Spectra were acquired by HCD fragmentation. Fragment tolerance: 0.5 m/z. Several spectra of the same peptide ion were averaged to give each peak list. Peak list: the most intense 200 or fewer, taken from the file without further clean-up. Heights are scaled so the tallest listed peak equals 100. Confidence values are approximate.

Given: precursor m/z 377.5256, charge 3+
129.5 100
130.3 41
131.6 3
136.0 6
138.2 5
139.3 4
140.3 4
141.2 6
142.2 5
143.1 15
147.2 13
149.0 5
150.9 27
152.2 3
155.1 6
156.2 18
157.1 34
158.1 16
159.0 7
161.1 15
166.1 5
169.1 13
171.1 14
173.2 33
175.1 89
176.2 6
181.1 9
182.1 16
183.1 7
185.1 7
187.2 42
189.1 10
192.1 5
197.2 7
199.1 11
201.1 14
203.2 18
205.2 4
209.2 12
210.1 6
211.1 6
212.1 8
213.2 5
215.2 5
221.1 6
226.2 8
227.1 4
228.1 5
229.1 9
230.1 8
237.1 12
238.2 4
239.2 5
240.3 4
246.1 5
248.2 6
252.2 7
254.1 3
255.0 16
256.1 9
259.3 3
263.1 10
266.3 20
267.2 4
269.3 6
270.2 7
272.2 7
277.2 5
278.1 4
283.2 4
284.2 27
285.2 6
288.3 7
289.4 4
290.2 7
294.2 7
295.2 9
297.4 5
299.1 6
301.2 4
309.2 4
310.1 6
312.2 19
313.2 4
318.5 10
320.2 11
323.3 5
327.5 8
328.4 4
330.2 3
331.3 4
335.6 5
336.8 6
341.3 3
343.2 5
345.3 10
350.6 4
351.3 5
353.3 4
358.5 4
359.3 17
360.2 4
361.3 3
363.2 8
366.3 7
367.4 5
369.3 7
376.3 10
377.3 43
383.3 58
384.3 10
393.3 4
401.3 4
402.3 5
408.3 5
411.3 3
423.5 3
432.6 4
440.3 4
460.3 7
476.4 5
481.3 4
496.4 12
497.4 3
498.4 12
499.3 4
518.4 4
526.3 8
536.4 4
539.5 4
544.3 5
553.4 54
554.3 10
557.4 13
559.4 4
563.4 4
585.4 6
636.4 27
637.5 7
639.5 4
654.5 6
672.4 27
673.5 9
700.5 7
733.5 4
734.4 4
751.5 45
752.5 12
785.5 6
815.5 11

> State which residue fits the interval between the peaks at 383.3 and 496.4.
Observed 113.1, residue mass 113.1, matched to leucine or isoleucine (L/I).

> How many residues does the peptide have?
It has 10 residues.

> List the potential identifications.
  TTIDM[+15.9949]GLAHR: 99%

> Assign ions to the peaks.
175.1 y1 | 312.2 y2 | 383.3 y3 | 496.4 y4 | 553.4 y5 | 700.5 y6 | 815.5 y7 | 203.2 b2 | 318.5 b6²⁺ | 295.2 y2-NH3 | 157.1 y1-H2O or y2²⁺ | 384.3 y3 isotope | 497.4 y4 isotope | 554.3 y5 isotope